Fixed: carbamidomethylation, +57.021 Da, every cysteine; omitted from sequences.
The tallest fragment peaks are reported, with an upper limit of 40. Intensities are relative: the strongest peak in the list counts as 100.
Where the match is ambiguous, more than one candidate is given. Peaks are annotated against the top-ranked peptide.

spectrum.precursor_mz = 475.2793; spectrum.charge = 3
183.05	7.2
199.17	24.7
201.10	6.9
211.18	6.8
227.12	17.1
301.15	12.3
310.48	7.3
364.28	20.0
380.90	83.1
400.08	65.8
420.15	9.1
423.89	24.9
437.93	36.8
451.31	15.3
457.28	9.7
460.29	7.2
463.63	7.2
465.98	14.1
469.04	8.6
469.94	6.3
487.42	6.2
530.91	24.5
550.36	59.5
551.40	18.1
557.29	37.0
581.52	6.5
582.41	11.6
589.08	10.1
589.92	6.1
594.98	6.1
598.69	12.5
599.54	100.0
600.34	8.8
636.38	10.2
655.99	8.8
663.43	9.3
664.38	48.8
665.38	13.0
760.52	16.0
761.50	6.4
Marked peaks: 599.54 y9^2, 380.90 y6^2, 400.08 y9^3, 550.36 y4, 664.38 b5, 437.93 b7^2, 199.17 a2, 530.91 y8^2, 364.28 b3, 551.40 y4 iso1, 227.12 b2, 760.52 y6, 451.31 y3, 665.38 b5 iso1, 663.43 y5, 655.99 y10^2, 487.42 b8^2
Candidate sequences:
1. LLHYHPLVIYR | firm
Elemental formula: C70H106N18O14
Precursor mass error: +1.7 ppm
Bond coverage: 7 of 10
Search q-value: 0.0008
Residues whose order the peaks leave open: Y4-H5, I9-R11

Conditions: Sampled organism(s): Cutibacterium granulosum DSM 20700. Digest: trypsin. Instrument and fragmentation method: Orbitrap Fusion Lumos, CID. Expect fragment mass errors of up to 0.5 m/z.